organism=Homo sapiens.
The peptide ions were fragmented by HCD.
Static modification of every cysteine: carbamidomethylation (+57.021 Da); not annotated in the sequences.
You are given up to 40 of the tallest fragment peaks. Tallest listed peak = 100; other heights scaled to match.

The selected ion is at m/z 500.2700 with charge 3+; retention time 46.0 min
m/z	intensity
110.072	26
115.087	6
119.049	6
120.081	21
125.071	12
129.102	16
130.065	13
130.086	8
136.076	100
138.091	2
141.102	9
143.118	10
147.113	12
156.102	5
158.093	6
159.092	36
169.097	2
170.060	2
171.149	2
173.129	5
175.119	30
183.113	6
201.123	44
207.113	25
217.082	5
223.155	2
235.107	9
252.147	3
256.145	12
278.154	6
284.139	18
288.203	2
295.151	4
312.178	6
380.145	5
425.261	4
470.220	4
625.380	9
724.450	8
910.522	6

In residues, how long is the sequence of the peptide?
Its length is 12 residues.

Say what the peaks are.
175.12 is y1+ +R, 312.18 is y2+ +H, 425.26 is y3+ +L, 625.38 is y5+ +SL, 724.45 is y6+ +V, 910.52 is y7+ +W, 235.11 is b2+ +YA, 158.09 is y1-NH3+, 295.15 is y2-NH3+, 207.11 is a2+, 278.15 is a3+, 141.10 is internal AP-CO, 169.10 is internal AP, 173.13 is internal SL-CO, 183.11 is internal SL-H2O, 201.12 is internal SL, 256.15 is internal PW-CO, 284.14 is internal PW, 470.22 is internal PWW, 110.07 is imm(H), 136.08 is imm(Y), 159.09 is imm(W)

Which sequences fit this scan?
YAAPWWVSLLHR, 0.99

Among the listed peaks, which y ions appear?
y1, y2, y3, y5, y6 and y7.

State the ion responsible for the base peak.
m/z: 136.076 | Ion: imm(Y) | Description: the immonium ion of tyrosine

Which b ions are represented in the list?
b2.

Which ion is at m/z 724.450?
m/z 724.450: y6+, the last 6 residues (VSLLHR), charge 1+.